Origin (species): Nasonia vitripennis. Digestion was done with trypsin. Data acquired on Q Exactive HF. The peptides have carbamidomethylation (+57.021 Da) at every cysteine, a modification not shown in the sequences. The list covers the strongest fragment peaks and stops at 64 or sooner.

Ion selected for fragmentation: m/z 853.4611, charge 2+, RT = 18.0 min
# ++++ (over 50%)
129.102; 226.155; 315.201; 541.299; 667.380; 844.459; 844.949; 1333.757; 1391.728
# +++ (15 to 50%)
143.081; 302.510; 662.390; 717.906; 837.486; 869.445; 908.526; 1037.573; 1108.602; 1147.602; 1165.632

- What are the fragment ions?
  315.201	y3 +PAK
541.299	y5 +PE
837.486	y8 +PKA
908.526	y9 +A
1037.573	y10 +E
1108.602	y11 +A
1333.757	y13 +PK
667.380	y13++
717.906	y14++ +T
143.081	b2 +AA
869.445	b9
1165.632	b12 +PKA
1391.728	b14 +PE
129.102	y1-H2O
1147.602	b12-H2O
844.459	parent-H2O++
844.949	parent-NH3++
226.155	internal-PK

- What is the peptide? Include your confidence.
  AAETPKAEAPKAPEPAK
Certainty: firm, 99%

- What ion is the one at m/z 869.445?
  m/z 869.445 is identified as b9, representing the first 9 residues (AAETPKAEA), charge 1+.

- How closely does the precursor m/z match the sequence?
  A theoretical m/z of 853.4596 puts the error at +1.8 ppm.

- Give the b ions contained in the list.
  b2, b9, b12 and b14.

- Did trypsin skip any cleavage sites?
  Number missed: 2, directly after K6 and K11.